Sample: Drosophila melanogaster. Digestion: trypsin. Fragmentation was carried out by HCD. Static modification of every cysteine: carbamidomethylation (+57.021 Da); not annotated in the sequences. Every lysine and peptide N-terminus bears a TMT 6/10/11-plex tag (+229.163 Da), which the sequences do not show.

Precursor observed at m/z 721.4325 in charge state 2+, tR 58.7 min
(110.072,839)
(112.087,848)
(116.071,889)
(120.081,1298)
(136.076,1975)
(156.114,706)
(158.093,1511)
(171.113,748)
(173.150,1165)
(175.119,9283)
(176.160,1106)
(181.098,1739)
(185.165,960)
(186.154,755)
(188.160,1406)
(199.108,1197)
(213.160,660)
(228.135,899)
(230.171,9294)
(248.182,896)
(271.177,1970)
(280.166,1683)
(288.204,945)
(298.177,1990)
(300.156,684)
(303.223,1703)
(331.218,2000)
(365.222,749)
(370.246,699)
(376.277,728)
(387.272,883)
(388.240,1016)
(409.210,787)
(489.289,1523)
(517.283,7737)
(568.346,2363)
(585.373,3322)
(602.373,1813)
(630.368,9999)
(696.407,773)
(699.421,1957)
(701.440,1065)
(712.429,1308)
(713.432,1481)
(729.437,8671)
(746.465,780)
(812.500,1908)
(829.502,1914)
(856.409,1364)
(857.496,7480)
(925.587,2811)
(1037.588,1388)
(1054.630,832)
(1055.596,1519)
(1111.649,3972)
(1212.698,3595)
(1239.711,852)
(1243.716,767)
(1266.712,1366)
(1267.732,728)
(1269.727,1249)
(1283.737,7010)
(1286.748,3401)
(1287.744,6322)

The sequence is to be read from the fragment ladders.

From precursor m/z 721.4325 and charge 2+, the neutral mass comes to 1440.850 Da.

y ions: C-terminus first, starting mass water plus a proton (19.018):
y1 175.119: +156.101 = R
y2 288.204: +113.085 = L/I
y3 387.272: +99.068 = V
y5 585.373: +198.101 = a gap that fits P + T (order open)
y6 713.432: +128.059 = Q
y7 812.500: +99.068 = V
y8 925.587: +113.087 = L/I
y9 1054.630: +129.043 = E
y10 1111.649: +57.019 = G
From the final y ion to the whole peptide (MH+): 330.21 = T with the terminal +229.16

b ladder (N-terminus first), start = proton (1.007):
b1 331.218: +330.211 = T with the terminal +229.16
b2 388.240: +57.022 = G
b3 517.283: +129.043 = E
b4 630.368: +113.085 = L/I
b5 729.437: +99.069 = V
b6 857.496: +128.059 = Q
b8 1055.596: +198.100 = a gap that fits P + T (order open)
Whole peptide (MH+, less water) minus the last b ion: 368.25 = a stretch that the mass alone does not identify

From these steps alone: TGELVQ<198.100>VLR. Read L as L or I.

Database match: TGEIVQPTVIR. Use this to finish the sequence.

198.100: PT, 198.100 by calculation
The whole peptide comes to 1440.850 Da, against 1440.850 measured.

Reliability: firm
Identified fragments:
y(1)	175.119
y(2)	288.204
y(3)	387.272
y(5)	585.373
y(6)	713.432
y(7)	812.500
y(8)	925.587
y(9)	1054.630
y(10)	1111.649
b(1)	331.218
b(2)	388.240
b(3)	517.283
b(4)	630.368
b(5)	729.437
b(6)	857.496
b(8)	1055.596
y(1)-NH3	158.093
y(2)-NH3	271.177
y(3)-NH3	370.246
y(5)-NH3	568.346
y(6)-NH3	696.407
b(8)-H2O	1037.588
a(1)	303.223
a(3)	489.289
a(4)	602.373
a(5)	701.440
a(6)	829.502
precursor-H2O++	712.429
int(PT-CO)	171.113
int(PT-H2O)	181.098
int(IV-CO)	185.165
int(PT)	199.108
int(IV)	213.160
int(VQ)	228.135
int(PTV-H2O)	280.166
int(PTV)	298.177
int(GEI)	300.156
R-NH3 immonium	112.087
whole tag	230.171